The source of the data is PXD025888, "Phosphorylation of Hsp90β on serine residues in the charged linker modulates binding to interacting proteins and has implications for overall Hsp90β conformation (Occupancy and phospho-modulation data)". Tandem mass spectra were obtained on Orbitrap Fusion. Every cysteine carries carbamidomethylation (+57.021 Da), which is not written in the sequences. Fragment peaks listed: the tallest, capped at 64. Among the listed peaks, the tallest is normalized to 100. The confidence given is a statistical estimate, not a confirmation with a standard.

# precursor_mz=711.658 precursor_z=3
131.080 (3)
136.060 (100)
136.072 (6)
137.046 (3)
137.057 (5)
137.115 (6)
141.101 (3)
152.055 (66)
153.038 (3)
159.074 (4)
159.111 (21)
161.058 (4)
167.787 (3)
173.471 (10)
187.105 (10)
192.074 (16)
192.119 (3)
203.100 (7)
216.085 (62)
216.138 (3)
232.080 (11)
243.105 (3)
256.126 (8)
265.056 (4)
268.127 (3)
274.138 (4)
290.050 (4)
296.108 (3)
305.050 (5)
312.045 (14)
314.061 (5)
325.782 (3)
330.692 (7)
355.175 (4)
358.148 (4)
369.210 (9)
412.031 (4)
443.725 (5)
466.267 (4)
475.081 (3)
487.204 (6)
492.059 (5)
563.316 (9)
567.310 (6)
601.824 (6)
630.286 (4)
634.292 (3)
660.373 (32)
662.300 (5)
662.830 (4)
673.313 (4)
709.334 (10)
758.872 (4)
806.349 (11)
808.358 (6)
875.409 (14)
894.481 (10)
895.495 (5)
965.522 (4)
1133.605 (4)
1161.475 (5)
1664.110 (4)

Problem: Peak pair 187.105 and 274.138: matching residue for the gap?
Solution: The observed gap, 87.033, agrees with the residue mass of serine (S), 87.032.

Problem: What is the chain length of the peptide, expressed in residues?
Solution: Number of residues: 21.

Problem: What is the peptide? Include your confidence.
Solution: SVSASSGPCS(ph)PAAPHPPPPPR - 0.98

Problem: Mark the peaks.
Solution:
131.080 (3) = none
136.060 (100) = none
136.072 (6) = none
137.046 (3) = none
137.057 (5) = none
137.115 (6) = none
141.101 (3) = none
152.055 (66) = none
153.038 (3) = none
159.074 (4) = none
159.111 (21) = a2
161.058 (4) = none
167.787 (3) = none
173.471 (10) = none
187.105 (10) = b2
192.074 (16) = none
192.119 (3) = none
203.100 (7) = none
216.085 (62) = none
216.138 (3) = none
232.080 (11) = none
243.105 (3) = none
256.126 (8) = b3-H2O
265.056 (4) = none
268.127 (3) = none
274.138 (4) = b3
290.050 (4) = none
296.108 (3) = none
305.050 (5) = none
312.045 (14) = none
314.061 (5) = none
325.782 (3) = none
330.692 (7) = y6²⁺
355.175 (4) = none
358.148 (4) = none
369.210 (9) = y3
412.031 (4) = none
443.725 (5) = none
466.267 (4) = y4
475.081 (3) = none
487.204 (6) = none
492.059 (5) = none
563.316 (9) = y5
567.310 (6) = y11²⁺
601.824 (6) = y12-H3PO4²⁺
630.286 (4) = none
634.292 (3) = none
660.373 (32) = y6
662.300 (5) = none
662.830 (4) = none
673.313 (4) = b8
709.334 (10) = none
758.872 (4) = y15-H3PO4²⁺
806.349 (11) = none
808.358 (6) = none
875.409 (14) = none
894.481 (10) = y8
895.495 (5) = y8 isotope
965.522 (4) = y9
1133.605 (4) = y11
1161.475 (5) = none
1664.110 (4) = none

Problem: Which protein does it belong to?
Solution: Protein FAM83A (FAM83A, Q86UY5), residues 348 to 368.